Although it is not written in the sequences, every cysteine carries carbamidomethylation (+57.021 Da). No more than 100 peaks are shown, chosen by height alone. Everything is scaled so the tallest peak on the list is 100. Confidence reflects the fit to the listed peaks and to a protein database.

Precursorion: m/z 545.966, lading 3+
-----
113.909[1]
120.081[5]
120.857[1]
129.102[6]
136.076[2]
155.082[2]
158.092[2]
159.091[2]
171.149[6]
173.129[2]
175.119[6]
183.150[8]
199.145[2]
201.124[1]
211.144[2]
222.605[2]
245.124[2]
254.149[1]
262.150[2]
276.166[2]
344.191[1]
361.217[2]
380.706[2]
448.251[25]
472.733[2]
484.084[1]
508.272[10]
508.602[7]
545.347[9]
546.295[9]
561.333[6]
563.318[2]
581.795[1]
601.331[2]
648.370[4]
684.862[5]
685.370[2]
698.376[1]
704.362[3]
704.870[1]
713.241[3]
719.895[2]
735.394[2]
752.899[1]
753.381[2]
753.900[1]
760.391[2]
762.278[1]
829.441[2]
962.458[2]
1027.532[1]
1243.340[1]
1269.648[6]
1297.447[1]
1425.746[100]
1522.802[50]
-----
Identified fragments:
y1: 175.12
y2: 262.15
y3: 361.22
y4: 448.25
y5: 561.33
y6: 648.37
y7: 735.39
y12: 1269.65
y13^2+: 684.86
y14: 1425.75
y15: 1522.80
y15^3+: 508.27
b2: 211.14
y1-NH3: 158.09
y2-NH3: 245.12
y3-NH3: 344.19
y14-H2O^2+: 704.36
y15-H2O^2+: 752.90
y15-NH3^2+: 753.38
a2: 183.15
int PG: 155.08
int SI-CO: 173.13
int SI: 201.12
int PGV: 254.15
F immonium: 120.08
y15^3+ isotope: 508.60
y13^2+ isotope: 685.37
Proposed peptide: LPGVSRSGFSSISVSR
Match confidence: 99%
Formula: C70H118N22O23 | Theoretical neutral mass: 1634.8740 Da | Intensity explained: 79% | Protein: Keratin, type II cytoskeletal 6B (KRT6B, P04259) | Residues: 25-40 | Neutral mass: 1634.876 Da | Stretches of unproven order: S5-F9

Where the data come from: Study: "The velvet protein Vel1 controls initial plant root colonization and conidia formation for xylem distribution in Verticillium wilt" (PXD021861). The sample was taken from Verticillium dahliae JR2. Conditions of this sample: strain: JR2; material: mycelium; medium: potato dextrose medium; time: 72 h growth; extract: GFP-Trap affinity pull-down. The proteins had been digested by trypsin. The peptides were measured on Q Exactive HF. These are deconvoluted peaks, so an ion of higher charge, the precursor included, can appear at its 1+ m/z.